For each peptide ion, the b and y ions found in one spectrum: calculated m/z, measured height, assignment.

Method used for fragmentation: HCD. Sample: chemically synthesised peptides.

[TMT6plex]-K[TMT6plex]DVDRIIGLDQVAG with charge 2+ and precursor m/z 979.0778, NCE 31
587.428   60 = b1
649.913   70 = b7^2
702.455   210 = b2
734.966   90 = b9^2
792.480   1000 = b10^2
801.523   20 = b3
856.509   310 = b11^2
906.043   300 = b12^2
916.550   280 = b4
941.562   170 = b13^2
1041.605   180 = y10
1185.736   20 = b6
1255.700   90 = y12
1298.820   30 = b7
1370.727   40 = y13

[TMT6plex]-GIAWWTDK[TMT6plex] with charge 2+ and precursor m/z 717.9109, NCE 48
287.192   1000 = b1
376.276   600 = y1
400.276   870 = b2
471.313   820 = b3
491.303   130 = y2
592.350   160 = y3
657.392   180 = b4
778.430   80 = y4
843.471   20 = b5
964.509   30 = y5
1035.546   10 = y6
1059.546   10 = b7

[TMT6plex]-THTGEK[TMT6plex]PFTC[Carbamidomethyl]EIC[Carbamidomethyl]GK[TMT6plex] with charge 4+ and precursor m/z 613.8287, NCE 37
234.642   30 = b2^2
285.166   40 = b3^2
297.168   120 = y3^2
313.677   30 = b4^2
331.218   50 = b1
353.710   20 = y4^2
371.554   140 = b6^3
376.276   130 = y1
378.198   70 = b5^2
403.905   60 = b7^3
433.297   580 = y2
452.927   90 = b8^3
468.277   100 = b2
486.610   60 = b9^3
539.953   50 = b10^3
556.827   750 = b6^2
569.324   30 = b3
582.968   100 = b11^3
593.328   1000 = y3
605.353   30 = b7^2
626.346   20 = b4
678.887   140 = b8^2
706.412   190 = y4
729.411   140 = b9^2
755.389   70 = b5
809.427   110 = b10^2
835.455   50 = y5
873.948   420 = b11^2
930.490   30 = b12^2
995.485   20 = y6
1096.533   10 = y7
1112.646   10 = b6

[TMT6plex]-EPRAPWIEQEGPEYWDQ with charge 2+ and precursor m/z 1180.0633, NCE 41
147.076   210 = y1
262.103   210 = y2
359.213   1000 = b1
448.183   40 = y3
456.266   40 = b2
604.835   390 = b8^2
612.367   300 = b3
668.864   370 = b9^2
683.404   100 = b4
733.385   360 = b10^2
761.896   430 = b11^2
810.423   90 = b12^2
874.944   210 = b13^2
966.536   140 = b6
1208.662   200 = b8
1336.721   80 = b9
1465.764   110 = b10
1522.785   70 = b11
1748.880   20 = b13

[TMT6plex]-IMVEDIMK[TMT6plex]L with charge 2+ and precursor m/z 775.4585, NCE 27
343.254   570 = b1
474.295   260 = b2
489.360   170 = y2
573.363   390 = b3
620.400   190 = y3
702.406   230 = b4
709.911   1000 = b8^2
733.484   620 = y4
817.433   870 = b5
848.511   210 = y5
977.554   370 = y6
1061.557   190 = b7
1076.622   220 = y7
1207.663   650 = y8

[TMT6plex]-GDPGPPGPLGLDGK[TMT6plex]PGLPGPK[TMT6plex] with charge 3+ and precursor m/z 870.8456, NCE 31
287.192   20 = b1
314.205   10 = y4^2
376.276   20 = y1
402.219   1000 = b2
447.784   30 = y7^2
473.328   70 = y2
499.271   20 = b3
530.350   30 = y3
556.293   110 = b4
626.413   60 = y8^2
627.403   570 = y4
653.346   30 = b5
654.924   740 = y9^2
712.437   60 = y10^2
740.487   30 = y5
768.979   20 = y11^2
797.508   90 = y6
807.420   50 = b7
858.988   650 = b14^2
894.561   480 = y7
902.558   60 = y14^2
907.514   20 = b15^2
931.069   30 = y15^2
936.025   60 = b16^2
979.596   80 = y16^2
992.567   390 = b17^2
1017.557   40 = b9
1028.122   220 = y17^2
1056.633   40 = y18^2
1069.604   40 = b19^2
1074.578   20 = b10
1105.159   830 = y19^2
1187.662   30 = b11
1302.689   290 = b12
1308.840   60 = y9
1359.711   10 = b13
1423.867   20 = y10
1593.973   10 = y12
1716.969   20 = b14

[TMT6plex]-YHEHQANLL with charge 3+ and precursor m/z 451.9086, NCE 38
132.102   320 = y1
245.186   40 = y2
265.650   30 = b2^2
330.171   60 = b3^2
393.234   140 = b1
398.701   730 = b4^2
462.730   1000 = b5^2
498.248   440 = b6^2
530.292   230 = b2
555.270   420 = b7^2
611.812   20 = b8^2
659.335   490 = b3
796.394   250 = b4
924.453   10 = b5

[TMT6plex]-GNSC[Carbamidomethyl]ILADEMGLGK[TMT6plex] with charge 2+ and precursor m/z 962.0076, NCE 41
287.192   240 = b1
376.276   370 = y1
401.235   290 = b2
433.297   530 = y2
488.267   280 = b3
546.381   140 = y3
603.403   300 = y4
648.297   1000 = b4
734.443   200 = y5
761.381   550 = b5
863.486   180 = y6
874.465   330 = b6
945.503   130 = b7
978.513   100 = y7
1049.550   140 = y8
1060.529   350 = b8
1162.634   110 = y9
1189.572   120 = b9
1275.718   20 = y10
1320.613   30 = b10
1377.634   40 = b11

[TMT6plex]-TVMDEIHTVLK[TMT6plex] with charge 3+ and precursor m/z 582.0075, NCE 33
331.218   40 = b1
376.276   450 = y1
413.771   500 = y5^2
430.286   70 = b2
470.313   110 = y6^2
489.360   900 = y2
528.273   710 = b7^2
534.834   80 = y7^2
561.327   80 = b3
578.797   610 = b8^2
588.428   800 = y3
628.331   110 = b9^2
676.354   340 = b4
684.873   60 = b10^2
689.476   1000 = y4
805.396   720 = b5
826.535   120 = y5
918.480   630 = b6

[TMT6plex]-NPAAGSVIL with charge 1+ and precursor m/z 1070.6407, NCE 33
245.186   20 = y2
344.213   1000 = b1
441.266   150 = b2
512.303   570 = b3
583.340   540 = b4
640.362   300 = b5
727.394   800 = b6
826.462   680 = b7
939.546   430 = b8

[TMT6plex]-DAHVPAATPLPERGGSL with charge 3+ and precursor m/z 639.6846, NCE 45
110.071   270 = imm. H
132.102   10 = y1
277.150   300 = b3^2
326.684   120 = b4^2
345.197   370 = b1
358.190   20 = y7^2
375.211   40 = b5^2
410.729   50 = b6^2
416.234   760 = b2
446.248   20 = b7^2
489.278   90 = y5
553.293   1000 = b3
618.321   20 = y6
652.362   220 = b4
715.373   290 = y7
828.457   50 = y8
925.510   240 = y9
1026.558   20 = y10
1097.595   30 = y11
1168.632   20 = y12
1265.685   30 = y13

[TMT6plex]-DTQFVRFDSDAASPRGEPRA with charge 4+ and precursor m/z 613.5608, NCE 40
229.130   60 = y6^3
343.209   1000 = y3
345.197   190 = b1
391.717   36 = y7^2
435.233   12 = y8^2
446.245   83 = b2
470.752   155 = y9^2
472.251   24 = y4
488.774   83 = b6^2
506.270   286 = y10^2
529.273   131 = y5
563.784   24 = y11^2
574.303   345 = b3
607.300   83 = y12^2
619.822   214 = b8^2
641.657   24 = b15^3
660.664   24 = b16^3
663.338   36 = b9^2
664.813   48 = y13^2
669.333   143 = y18^3
685.374   83 = y6
703.678   131 = b17^3
720.852   524 = b10^2
736.029   24 = b18^3
738.347   71 = y14^2
756.370   190 = b11^2
791.889   71 = b12^2
820.440   48 = b5
835.405   48 = b13^2
883.931   36 = b14^2

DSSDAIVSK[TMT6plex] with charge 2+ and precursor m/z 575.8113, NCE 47
203.066   520 = b2
290.098   160 = b3
376.276   590 = y1
405.125   170 = b4
463.308   1000 = y2
476.162   100 = b5
562.376   690 = y3
675.460   130 = y4
746.497   40 = y5

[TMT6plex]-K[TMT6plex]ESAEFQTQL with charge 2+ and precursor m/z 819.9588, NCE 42
132.102   50 = y1
260.160   40 = y2
361.208   20 = y3
502.295   1000 = b5^2
575.829   350 = b6^2
587.428   130 = b1
639.858   340 = b7^2
690.382   70 = b8^2
716.471   90 = b2
754.411   10 = b9^2
803.503   80 = b3
874.540   100 = b4
1003.582   260 = b5
1150.651   90 = b6
1278.709   50 = b7